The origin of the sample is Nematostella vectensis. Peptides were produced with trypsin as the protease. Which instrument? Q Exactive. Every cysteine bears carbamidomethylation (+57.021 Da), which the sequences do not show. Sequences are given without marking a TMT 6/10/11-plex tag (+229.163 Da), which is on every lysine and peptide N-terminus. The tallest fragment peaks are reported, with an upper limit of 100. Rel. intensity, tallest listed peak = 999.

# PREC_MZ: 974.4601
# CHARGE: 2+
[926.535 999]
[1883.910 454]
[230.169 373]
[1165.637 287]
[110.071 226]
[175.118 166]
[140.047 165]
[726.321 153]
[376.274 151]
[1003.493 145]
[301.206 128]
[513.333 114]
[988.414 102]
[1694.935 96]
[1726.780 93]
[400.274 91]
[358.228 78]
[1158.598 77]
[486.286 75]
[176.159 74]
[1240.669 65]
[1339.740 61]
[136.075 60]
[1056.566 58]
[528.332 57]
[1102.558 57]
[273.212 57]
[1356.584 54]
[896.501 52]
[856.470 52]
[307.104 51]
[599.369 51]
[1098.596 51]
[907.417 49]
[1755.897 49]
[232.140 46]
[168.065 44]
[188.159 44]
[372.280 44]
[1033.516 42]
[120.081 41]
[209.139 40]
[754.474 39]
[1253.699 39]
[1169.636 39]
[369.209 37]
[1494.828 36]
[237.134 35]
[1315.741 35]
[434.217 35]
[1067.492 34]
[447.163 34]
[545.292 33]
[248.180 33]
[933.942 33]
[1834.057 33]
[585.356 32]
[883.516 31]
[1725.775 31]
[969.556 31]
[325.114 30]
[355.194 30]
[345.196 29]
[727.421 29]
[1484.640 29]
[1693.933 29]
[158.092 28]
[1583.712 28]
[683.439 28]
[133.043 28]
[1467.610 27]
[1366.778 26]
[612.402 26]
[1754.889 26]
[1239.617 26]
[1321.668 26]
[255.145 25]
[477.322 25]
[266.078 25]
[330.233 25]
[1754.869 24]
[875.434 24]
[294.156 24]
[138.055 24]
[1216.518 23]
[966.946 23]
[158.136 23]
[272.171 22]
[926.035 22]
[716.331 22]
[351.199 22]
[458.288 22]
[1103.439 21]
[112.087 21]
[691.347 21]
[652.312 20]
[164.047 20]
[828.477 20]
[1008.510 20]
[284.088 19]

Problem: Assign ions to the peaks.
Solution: immonium R-NH3 = 112.087 | immonium F = 120.081 | immonium C(cam) = 133.043 | immonium Y = 136.075 | y(1)-NH3 = 158.092 | y(1) = 175.118 | cleaved tag = 230.169 | a(1) = 273.212 | b(1) = 301.206 | a(2) = 372.280 | b(2) = 400.274 | y(3)-NH3 = 447.163 | b(3) = 528.332 | b(4) = 585.356 | y(5) = 726.321 | b(7)-CH4SO = 896.501 | y(7) = 988.414 | y(8) = 1103.439 | b(9)-CH4SO = 1158.598 | y(9) = 1216.518 | y(11)-CH4SO = 1356.584 | y(12)-CH4SO = 1484.640 | y(13)-CH4SO = 1583.712

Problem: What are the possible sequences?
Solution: AVQGM[+15.9949]LDFDYVCER
How sure: near certain

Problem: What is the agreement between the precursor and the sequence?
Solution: A theoretical m/z of 974.4607 puts the error at -0.7 ppm.